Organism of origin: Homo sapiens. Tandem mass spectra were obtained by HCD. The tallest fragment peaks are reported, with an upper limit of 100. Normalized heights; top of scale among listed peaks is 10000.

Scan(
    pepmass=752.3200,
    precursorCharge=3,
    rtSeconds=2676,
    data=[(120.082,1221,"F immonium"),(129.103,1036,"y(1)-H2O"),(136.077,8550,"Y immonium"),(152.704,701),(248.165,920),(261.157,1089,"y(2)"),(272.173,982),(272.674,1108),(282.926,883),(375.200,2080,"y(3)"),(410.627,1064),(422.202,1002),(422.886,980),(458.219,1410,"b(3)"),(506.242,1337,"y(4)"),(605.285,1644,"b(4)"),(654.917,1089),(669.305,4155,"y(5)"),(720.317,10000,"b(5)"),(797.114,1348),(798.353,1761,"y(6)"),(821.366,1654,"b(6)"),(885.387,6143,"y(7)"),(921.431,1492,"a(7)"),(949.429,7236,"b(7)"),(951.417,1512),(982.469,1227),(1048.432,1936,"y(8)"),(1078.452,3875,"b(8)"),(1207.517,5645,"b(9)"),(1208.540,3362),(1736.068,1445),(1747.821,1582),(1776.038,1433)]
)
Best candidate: RWDFDTQEEYSEYMNNK
How sure: very high
Modified residues: none; Formula: C98H135N25O35S; Theoretical neutral mass: 2253.9273 Da; Precursor error: +4.8 ppm; Bonds covered: 13 of 16; Protein match: Protein Red (IK, Q13123); Species: Homo sapiens; Order taken from the database: R1-D3, N16-K17